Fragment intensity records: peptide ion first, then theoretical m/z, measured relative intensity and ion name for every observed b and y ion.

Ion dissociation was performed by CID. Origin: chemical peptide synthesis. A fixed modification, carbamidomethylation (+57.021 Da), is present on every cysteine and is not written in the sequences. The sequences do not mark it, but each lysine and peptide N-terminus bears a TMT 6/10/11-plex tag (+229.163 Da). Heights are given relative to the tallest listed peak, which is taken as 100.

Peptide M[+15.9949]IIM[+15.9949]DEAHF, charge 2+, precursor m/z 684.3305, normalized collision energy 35
1) 303.145	34 "y2"
2) 374.182	15 "y3"
3) 377.206	4 "b1"
4) 490.290	4 "b2"
5) 503.225	24 "y4"
6) 601.791	100 "b8^2"
7) 603.374	13 "b3"
8) 618.252	4 "y5"
9) 750.409	7 "b4"
10) 765.287	3 "y6"
11) 865.436	28 "b5"
12) 878.371	3 "y7"
13) 991.455	3 "y8"
14) 994.479	28 "b6"
15) 1065.516	82 "b7"

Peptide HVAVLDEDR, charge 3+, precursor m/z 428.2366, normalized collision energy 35
1) 175.119	12 "y1"
2) 233.652	17 "b2^2"
3) 269.171	91 "b3^2"
4) 290.146	9 "y2"
5) 318.705	99 "b4^2"
6) 324.153	31 "y5^2"
7) 367.229	33 "b1"
8) 373.688	25 "y6^2"
9) 375.247	34 "b5^2"
10) 409.206	6 "y7^2"
11) 432.761	2 "b6^2"
12) 458.740	3 "y8^2"
13) 466.298	21 "b2"
14) 497.282	11 "b7^2"
15) 534.215	100 "y4"
16) 537.335	65 "b3"
17) 554.795	20 "b8^2"
18) 636.403	49 "b4"
19) 647.299	75 "y5"
20) 746.368	39 "y6"
21) 749.487	2 "b5"
22) 817.405	6 "y7"

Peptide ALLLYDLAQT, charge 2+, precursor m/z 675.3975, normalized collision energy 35
1) 248.124	10 "y2"
2) 301.207	13 "b1"
3) 319.161	5 "y3"
4) 414.291	8 "b2"
5) 527.375	10 "b3"
6) 547.272	8 "y5"
7) 640.460	26 "b4"
8) 710.336	5 "y6"
9) 803.523	28 "b5"
10) 823.420	3 "y7"
11) 918.550	59 "b6"
12) 1031.634	49 "b7"
13) 1102.671	100 "b8"

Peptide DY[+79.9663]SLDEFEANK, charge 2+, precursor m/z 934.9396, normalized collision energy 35
1) 345.197	9 "b1"
2) 376.276	11 "y1"
3) 490.319	11 "y2"
4) 561.356	26 "y3"
5) 588.227	5 "b2"
6) 675.259	4 "b3"
7) 690.398	17 "y4"
8) 788.343	11 "b4"
9) 837.467	27 "y5"
10) 903.370	100 "b5"
11) 966.509	58 "y6"
12) 1032.412	22 "b6"
13) 1081.536	15 "y7"
14) 1179.481	12 "b7"
15) 1194.620	6 "y8"
16) 1281.652	9 "y9"
17) 1308.523	21 "b8"
18) 1379.561	10 "b9"
19) 1493.604	10 "b10"
20) 1524.682	6 "y10"

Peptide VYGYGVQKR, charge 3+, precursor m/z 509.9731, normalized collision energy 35
1) 175.119	15 "y1"
2) 266.692	5 "y2^2"
3) 329.239	17 "b1"
4) 330.721	5 "y3^2"
5) 408.766	7 "y5^2"
6) 490.298	12 "y6^2"
7) 492.302	15 "b2"
8) 518.809	12 "y7^2"
9) 532.377	5 "y2"
10) 549.323	22 "b3"
11) 600.340	100 "y8^2"
12) 660.435	2 "y3"
13) 677.400	51 "b8^2"
14) 712.387	12 "b4"
15) 769.408	44 "b5"
16) 816.525	2 "y5"
17) 868.477	12 "b6"
18) 996.535	2 "b7"
19) 1199.673	2 "y8"

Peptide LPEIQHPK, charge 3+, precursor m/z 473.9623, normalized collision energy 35
1) 188.642	2 "y1^2"
2) 237.168	10 "y2^2"
3) 305.697	31 "y3^2"
4) 343.254	10 "b1"
5) 369.727	1 "y4^2"
6) 376.276	50 "y1"
7) 426.269	25 "y5^2"
8) 522.806	2 "b7^2"
9) 539.316	10 "y7^2"
10) 569.350	63 "b3"
11) 610.387	19 "y3"
12) 682.434	26 "b4"
13) 810.492	100 "b5"
14) 947.551	2 "b6"

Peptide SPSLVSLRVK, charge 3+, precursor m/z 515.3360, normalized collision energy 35
1) 316.226	2 "y3^2"
2) 317.202	14 "b1"
3) 372.768	4 "y4^2"
4) 376.276	30 "y1"
5) 416.284	2 "y5^2"
6) 465.819	5 "y6^2"
7) 475.344	31 "y2"
8) 501.287	18 "b3"
9) 522.361	2 "y7^2"
10) 535.332	28 "b8^2"
11) 565.877	3 "y8^2"
12) 584.866	9 "b9^2"
13) 614.371	100 "b4"
14) 631.445	2 "y3"
15) 713.440	16 "b5"
16) 800.472	7 "b6"
17) 831.561	2 "y5"
18) 913.556	3 "b7"
19) 930.630	1 "y6"